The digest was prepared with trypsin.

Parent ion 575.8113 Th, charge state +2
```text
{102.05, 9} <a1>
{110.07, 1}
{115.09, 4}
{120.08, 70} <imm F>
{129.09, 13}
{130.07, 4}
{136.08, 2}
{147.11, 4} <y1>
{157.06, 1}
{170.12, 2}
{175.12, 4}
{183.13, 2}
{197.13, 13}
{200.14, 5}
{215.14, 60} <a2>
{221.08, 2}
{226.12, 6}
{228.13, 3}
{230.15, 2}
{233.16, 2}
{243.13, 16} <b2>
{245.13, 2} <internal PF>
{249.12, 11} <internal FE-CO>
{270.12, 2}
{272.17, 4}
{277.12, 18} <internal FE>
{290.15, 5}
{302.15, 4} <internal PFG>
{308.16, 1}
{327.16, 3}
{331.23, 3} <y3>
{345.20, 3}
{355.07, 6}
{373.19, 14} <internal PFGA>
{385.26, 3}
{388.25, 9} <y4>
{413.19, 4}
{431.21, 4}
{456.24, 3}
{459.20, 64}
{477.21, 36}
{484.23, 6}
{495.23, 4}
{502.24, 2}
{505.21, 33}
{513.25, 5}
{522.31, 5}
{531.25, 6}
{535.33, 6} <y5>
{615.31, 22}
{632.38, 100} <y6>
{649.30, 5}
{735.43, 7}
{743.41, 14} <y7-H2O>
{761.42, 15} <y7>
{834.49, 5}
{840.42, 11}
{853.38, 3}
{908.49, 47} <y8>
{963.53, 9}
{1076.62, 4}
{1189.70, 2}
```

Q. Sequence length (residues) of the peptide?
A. Residue count: 10.

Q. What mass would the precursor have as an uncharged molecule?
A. 1149.608 Da. Working: subtract the proton mass 1.00728 from the m/z, then multiply by 2.

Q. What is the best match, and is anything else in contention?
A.
* EIFEPFGALK 0.99